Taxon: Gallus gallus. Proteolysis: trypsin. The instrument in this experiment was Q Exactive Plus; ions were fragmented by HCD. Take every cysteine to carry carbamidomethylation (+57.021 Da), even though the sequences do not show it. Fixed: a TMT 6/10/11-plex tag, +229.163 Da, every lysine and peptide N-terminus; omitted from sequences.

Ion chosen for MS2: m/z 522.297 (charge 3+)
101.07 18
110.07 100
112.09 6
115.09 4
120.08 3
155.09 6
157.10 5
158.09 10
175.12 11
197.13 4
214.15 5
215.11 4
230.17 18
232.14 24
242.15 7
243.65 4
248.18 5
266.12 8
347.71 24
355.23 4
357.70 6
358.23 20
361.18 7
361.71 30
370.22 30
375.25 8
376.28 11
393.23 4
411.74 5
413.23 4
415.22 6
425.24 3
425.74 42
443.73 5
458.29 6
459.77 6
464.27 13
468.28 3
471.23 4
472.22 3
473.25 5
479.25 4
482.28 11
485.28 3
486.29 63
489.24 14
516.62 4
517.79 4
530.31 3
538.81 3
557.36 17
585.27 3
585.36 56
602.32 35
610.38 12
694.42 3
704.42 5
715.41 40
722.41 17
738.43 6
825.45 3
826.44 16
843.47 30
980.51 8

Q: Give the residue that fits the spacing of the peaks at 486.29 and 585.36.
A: The spacing comes out at 99.07. That corresponds to valine (V), residue mass 99.07.

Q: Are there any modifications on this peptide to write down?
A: Nope.

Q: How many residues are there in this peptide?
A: It contains 11 residues.

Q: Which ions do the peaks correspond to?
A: y1 +R at 175.12, y2 +G at 232.14, y3 +E at 361.18, y4 +Q at 489.24, y5 +L at 602.32, y6 +L at 715.41, y7 +Q at 843.47, b1 +Q at 358.23, b2 +Q at 486.29, b3 +V at 585.36, b4 +H at 722.41, b4²⁺ at 361.71, b5²⁺ +Q at 425.74, b6²⁺ +L at 482.28, y1-NH3 at 158.09, y2-NH3 at 215.11, y4-H2O at 471.23, y4-NH3 at 472.22, y7-H2O at 825.45, y7-NH3 at 826.44, y7-H2O²⁺ at 413.23, b7-NH3²⁺ at 530.31, a2 at 458.29, a3 at 557.36, a4 at 694.42, precursor-NH3³⁺ at 516.62, internal QL-CO at 214.15, internal QL at 242.15, internal HQ at 266.12, internal QLL at 355.23, Q immonium at 101.07, H immonium at 110.07, R-NH3 immonium at 112.09, intact tag at 230.17

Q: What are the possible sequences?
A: QQVHQLLQEGR
How sure: 0.99

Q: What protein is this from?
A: Alpha-mannosidase (MAN2B2, A0A8V0Y9V3), residues 171 to 181.

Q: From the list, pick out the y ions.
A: y1, y2, y3, y4, y5, y6 and y7.

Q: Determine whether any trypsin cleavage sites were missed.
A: No missed cleavages.

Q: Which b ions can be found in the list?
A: b1, b2, b3, b4, b5 and b6.